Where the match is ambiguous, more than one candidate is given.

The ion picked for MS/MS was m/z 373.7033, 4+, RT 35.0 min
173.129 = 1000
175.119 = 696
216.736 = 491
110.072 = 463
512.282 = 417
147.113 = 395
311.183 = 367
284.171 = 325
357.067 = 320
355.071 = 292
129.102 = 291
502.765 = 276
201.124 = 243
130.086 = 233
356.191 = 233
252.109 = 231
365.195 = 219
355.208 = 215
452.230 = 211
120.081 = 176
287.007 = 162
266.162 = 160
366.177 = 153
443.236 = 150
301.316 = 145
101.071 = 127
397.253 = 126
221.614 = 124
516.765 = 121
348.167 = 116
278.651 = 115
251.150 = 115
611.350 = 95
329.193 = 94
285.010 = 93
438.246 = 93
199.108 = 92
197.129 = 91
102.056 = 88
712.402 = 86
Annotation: y1+ (147.113) | y2+ (284.171) | y3+ (397.253) | y4+ (512.282) | y5+ (611.350) | y6+ (712.402) | b2+ (201.124) | b4+ (452.230) | y1-H2O+ (129.102) | y1-NH3+ (130.086) | y2-H2O+ (266.162) | a2+ (173.129) | int. INH (365.195) | int. DIH (366.177) | immonium Q (101.071) | immonium H (110.072)
Possible peptides:
  SINHISQTVDIHK (0.99)
Mods: none; Elemental formula: C64H106N20O21; Theoretical neutral mass: 1490.7841 Da; Share of listed intensity explained: 48%; Bond coverage: 8 of 12; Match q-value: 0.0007; Measured neutral mass: 1490.784 Da; Termini: one end was not made by the enzyme; Residues whose order the peaks leave open: S1-I2, N3-H4, I5-Q7

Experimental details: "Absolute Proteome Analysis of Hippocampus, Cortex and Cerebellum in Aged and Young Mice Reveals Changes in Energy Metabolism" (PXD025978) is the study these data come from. Species sampled: Mus musculus. Experimental condition: strain: C57BL/10J; extract: SDS lysate, MED FASP LysC and trypsin digest. Digested with trypsin. Recorded with HCD fragmentation (instrument: Q Exactive HF).